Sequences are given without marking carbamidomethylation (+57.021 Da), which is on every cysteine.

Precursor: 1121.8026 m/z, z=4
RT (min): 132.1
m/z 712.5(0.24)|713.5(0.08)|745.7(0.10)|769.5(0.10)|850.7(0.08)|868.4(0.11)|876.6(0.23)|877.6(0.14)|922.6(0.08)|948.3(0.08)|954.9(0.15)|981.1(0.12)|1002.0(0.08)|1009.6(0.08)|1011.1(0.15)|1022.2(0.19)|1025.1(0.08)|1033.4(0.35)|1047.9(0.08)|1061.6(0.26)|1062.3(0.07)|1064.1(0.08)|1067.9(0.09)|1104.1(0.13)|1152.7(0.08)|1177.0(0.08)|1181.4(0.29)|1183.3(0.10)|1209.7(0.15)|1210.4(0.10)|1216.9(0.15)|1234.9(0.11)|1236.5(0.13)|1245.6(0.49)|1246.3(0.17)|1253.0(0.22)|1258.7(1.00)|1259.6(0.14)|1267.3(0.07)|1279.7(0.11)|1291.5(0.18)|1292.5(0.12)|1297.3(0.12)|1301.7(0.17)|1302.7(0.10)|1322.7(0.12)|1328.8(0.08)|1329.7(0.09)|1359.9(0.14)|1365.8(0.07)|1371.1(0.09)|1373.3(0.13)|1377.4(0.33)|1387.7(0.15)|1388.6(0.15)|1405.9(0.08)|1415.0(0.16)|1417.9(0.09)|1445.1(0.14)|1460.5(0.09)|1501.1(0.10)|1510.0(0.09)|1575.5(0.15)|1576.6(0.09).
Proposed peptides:
1) GK[Label:13C(6)15N(2)]EIYIPLNNDAMENGDLGAINLLTNSDVDQYTDTPSYK[Label:13C(6)15N(2)]R[Label:13C(6)15N(4)], probability 0.90
Modifications: a heavy SILAC label on K2, a heavy SILAC label on K39 and a heavy SILAC label on R40 | Chemical formula: C174[13C]18H301N43[15N]8O69S | Calculated mass: 4483.1700 Da | Explained intensity: 33% | Cleavages seen: 9 of 39 | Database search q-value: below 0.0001 | Protein's organism: Staphylococcus aureus | Precursor neutral mass: 4483.181 Da | Order not shown by the fragments: G1-I6, P7-L8, N9-E14, N15-D17, I21-L23, L24-D34, T35-R40
Fragment assignments:
| m/z | ion |
|---|---|
| 1258.7 | y_34^3 or y_10-H2O |
| 1245.6 | y_22^2 |
| 1181.4 | y_20^2 |
| 712.5 | b_6 |
| 1301.7 | y_23^2 |
| 1216.9 | y_21^2 |
| 1387.7 | y_25^2 or b_26-H2O^2 |
| 1011.1 | y_17^2 |
| 1445.1 | y_26^2 |
| 868.4 | y_23^3 |
| 769.5 | y_6 |
| 922.6 | b_8 |
| 713.5 | b_6+i |

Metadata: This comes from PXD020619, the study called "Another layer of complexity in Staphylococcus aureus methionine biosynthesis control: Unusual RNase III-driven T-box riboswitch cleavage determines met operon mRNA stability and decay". The biological source of the sample is Staphylococcus aureus subsp. aureus str. Newman. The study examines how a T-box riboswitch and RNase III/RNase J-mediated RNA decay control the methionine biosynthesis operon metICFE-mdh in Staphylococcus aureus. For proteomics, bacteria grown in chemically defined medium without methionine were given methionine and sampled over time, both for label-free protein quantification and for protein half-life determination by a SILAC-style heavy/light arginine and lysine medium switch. Proteins were subjected to digestion with trypsin. Precursor fragmentation: CID. MS2 resolution: low (0.5 m/z tolerance).